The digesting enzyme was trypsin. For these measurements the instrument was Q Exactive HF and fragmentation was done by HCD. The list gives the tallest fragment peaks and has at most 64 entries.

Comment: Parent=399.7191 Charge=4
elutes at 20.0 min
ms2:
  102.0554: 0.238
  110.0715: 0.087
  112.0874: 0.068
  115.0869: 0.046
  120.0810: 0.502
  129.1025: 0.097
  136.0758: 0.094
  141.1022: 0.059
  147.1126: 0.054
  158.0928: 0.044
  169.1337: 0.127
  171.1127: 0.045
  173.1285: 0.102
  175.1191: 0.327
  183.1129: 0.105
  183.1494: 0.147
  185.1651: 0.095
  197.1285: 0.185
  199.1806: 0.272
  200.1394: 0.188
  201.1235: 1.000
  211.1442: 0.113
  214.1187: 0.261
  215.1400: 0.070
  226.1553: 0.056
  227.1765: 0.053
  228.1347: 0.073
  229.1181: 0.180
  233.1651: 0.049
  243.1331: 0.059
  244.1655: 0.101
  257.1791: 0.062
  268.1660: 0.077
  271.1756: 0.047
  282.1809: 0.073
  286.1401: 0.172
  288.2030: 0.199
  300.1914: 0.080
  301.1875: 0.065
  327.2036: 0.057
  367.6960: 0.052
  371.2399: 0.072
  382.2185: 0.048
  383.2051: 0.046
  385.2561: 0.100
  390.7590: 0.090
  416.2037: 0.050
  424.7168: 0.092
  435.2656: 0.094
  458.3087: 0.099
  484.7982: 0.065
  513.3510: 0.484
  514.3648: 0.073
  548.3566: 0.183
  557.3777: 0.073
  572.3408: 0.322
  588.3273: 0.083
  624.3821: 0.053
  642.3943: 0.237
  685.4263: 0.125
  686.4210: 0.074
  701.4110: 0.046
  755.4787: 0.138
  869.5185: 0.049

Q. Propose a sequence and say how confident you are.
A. KPHELENAEFLLR, firm, 99%

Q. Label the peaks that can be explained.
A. y(1) (175.1191); y(2) (288.2030); y(4) (548.3566); b(2) (226.1553); b(6)^2 (367.6960); b(7)^2 (424.7168); y(1)-NH3 (158.0928); y(2)-NH3 (271.1756); b(7)-NH3^2 (416.2037); immonium E (102.0554); immonium H (110.0715); immonium R-NH3 (112.0874); immonium F (120.0810)

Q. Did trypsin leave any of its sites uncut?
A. Missed cleavages: none.